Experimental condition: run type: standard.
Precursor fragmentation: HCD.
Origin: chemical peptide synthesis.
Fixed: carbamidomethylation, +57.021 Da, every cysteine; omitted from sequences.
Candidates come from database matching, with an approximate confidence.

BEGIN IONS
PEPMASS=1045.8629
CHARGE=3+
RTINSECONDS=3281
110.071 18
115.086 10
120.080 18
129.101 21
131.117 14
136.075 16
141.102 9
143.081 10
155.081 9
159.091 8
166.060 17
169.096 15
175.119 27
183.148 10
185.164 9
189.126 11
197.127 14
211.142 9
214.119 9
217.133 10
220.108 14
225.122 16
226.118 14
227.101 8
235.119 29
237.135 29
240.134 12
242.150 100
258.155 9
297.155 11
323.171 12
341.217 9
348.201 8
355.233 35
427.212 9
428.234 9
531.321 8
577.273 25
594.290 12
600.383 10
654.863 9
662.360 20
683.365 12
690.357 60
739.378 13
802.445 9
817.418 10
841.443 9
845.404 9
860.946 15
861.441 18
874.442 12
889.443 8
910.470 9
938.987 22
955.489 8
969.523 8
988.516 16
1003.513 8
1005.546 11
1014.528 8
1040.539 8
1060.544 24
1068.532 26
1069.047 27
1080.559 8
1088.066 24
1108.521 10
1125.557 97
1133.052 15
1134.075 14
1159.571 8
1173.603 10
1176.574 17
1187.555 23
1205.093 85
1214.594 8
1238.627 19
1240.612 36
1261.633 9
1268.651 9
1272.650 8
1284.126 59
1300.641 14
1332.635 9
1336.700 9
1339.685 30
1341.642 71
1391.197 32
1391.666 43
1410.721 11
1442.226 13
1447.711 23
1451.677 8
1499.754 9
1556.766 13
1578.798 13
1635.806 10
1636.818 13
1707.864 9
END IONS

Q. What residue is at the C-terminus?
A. R, that is, arginine.

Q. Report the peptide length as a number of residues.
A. 30 residues long.

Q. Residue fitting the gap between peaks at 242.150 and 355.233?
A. gap=113.083; residue=leucine or isoleucine (L/I); residue mass=113.084

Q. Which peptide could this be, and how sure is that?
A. LQLVDSAGSECVGVSGVTGLALREMACISR - 0.99

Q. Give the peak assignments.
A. 175.119 = y1 | 739.378 = y13^2 | 817.418 = y15^2 | 860.946 = y16^2 | 910.470 = y17^2 | 938.987 = y18^2 | 988.516 = y19^2 | 1068.532 = y20^2 | 1133.052 = y21^2 | 1176.574 = y22^2 | 1205.093 = y23^2 | 1240.612 = y24^2 | 1284.126 = y25^2 | 1341.642 = y26^2 | 1391.197 = y27^2 | 1447.711 = y28^2 | 242.150 = b2 | 355.233 = b3 | 1332.635 = y26-18^2 | 225.122 = b2-17 | 341.217 = internal QLV | 861.441 = y16^2 iso1

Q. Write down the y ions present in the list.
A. y1, y13, y15, y16, y17, y18, y19, y20, y21, y22, y23, y24, y25, y26, y27 and y28.

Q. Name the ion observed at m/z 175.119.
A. At m/z 175.119 the ion is y1, which denotes the last residue (R), charge 1+.

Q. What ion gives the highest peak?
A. The ion observed at m/z 242.150 is b2. It represents the first 2 residues (LQ), charge 1+.

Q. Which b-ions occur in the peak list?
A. b2 and b3.